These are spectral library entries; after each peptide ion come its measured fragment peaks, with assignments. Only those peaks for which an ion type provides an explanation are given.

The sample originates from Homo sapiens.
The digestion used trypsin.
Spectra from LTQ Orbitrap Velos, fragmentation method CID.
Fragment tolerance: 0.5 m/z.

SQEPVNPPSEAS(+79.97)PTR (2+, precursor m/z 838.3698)
345.25, 5.1% b(3); 373.39, 3.3% y(3); 540.24, 6.9% y(4); 541.28, 7.8% b(5); 617.56, 9.6% y(12)-H3PO4²⁺ or y(11)²⁺; 637.27, 4.6% b(6)-H2O
638.31, 13.6% b(6)-NH3; 639.42, 5.4% b(6)-NH3 isotope; 655.32, 45.6% b(6); 656.31, 14.0% b(6) isotope; 666.56, 40.2% y(12)²⁺; 752.37, 3.9% b(7)
789.60, 44.5% p-H3PO4²⁺; 795.04, 4.8% y(14)²⁺; 827.33, 17.3% y(7); 828.24, 5.0% y(7) isotope; 829.62, 15.0% p-H2O²⁺; 923.57, 9.1% y(9)-H3PO4
924.48, 16.6% y(8); 925.55, 5.4% y(8) isotope; 1003.42, 4.2% y(9)-H2O; 1004.49, 4.6% y(9)-NH3; 1021.49, 100.0% y(9); 1022.48, 53.3% y(9) isotope
1065.59, 3.7% b(10); 1135.60, 12.2% y(10); 1136.54, 9.4% b(11) or y(11)-H3PO4; 1331.59, 17.2% y(12); 1332.60, 8.1% y(12) isotope
Posterior probability: 98%

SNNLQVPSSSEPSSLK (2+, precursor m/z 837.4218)
429.25, 3.4% b(4); 531.32, 6.4% y(5); 532.34, 2.0% y(5) isotope; 540.24, 4.2% b(5)-NH3; 541.26, 1.7% b(5)-NH3 isotope; 557.28, 3.8% b(5)
558.25, 1.1% b(5) isotope; 638.39, 5.1% b(6)-H2O; 639.37, 27.5% b(6)-NH3; 640.34, 8.8% b(6)-NH3 isotope; 656.40, 25.7% b(6); 657.38, 8.7% b(6) isotope
747.46, 1.3% y(7); 1018.59, 100.0% y(10); 1019.56, 58.0% y(10) isotope; 1117.61, 17.7% y(11); 1118.60, 10.9% y(11) isotope; 1143.56, 4.1% b(11)
1144.68, 2.0% b(11) isotope; 1245.61, 5.8% y(12)
Posterior probability: 99%